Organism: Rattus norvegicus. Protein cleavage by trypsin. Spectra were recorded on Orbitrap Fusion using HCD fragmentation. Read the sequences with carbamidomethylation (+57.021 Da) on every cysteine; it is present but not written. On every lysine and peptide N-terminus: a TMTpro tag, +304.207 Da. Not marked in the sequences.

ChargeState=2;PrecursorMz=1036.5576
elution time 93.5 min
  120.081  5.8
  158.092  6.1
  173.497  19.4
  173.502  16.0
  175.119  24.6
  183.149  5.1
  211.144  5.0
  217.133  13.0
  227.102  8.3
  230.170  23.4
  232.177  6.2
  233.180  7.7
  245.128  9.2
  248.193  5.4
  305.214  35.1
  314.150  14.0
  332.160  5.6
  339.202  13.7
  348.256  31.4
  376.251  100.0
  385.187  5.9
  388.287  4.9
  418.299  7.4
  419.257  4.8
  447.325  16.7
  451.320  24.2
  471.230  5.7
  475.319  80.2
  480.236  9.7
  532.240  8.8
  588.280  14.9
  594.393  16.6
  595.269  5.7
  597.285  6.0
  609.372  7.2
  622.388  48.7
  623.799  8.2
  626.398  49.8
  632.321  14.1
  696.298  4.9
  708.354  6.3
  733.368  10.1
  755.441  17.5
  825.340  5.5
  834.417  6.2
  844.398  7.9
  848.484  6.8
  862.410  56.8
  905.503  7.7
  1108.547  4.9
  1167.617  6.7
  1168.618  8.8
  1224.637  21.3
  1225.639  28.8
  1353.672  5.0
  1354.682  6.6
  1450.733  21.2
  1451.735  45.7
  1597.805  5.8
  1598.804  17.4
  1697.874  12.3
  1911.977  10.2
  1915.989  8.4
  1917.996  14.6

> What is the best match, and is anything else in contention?
AVFPEGPWEEPLQLR, 99%

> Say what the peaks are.
F immonium = 120.081 | y1-NH3 = 158.092 | y1 = 175.119 | int. PL-CO = 183.149 | int. PL = 211.144 | int. FP-CO = 217.133 | int. PE = 227.102 | int. FP = 245.128 | whole tag = 305.214 | int. PLQ = 339.202 | a1 = 348.256 | b1 = 376.251 | a2 = 447.325 | b2 = 475.319 | a3 = 594.393 | y5-NH3 = 609.372 | b3 = 622.388 | y5 = 626.398 | int. PEGPWE = 696.298 | y6 = 755.441 | b5 = 848.484 | b6 = 905.503 | y9 = 1167.617 | y9 iso1 = 1168.618 | y10 = 1224.637 | y10 iso1 = 1225.639 | y11 = 1353.672 | y11 iso1 = 1354.682 | y12 = 1450.733 | y13 = 1597.805

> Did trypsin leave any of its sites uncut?
Zero missed sites.

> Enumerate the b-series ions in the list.
b1, b2, b3, b5 and b6.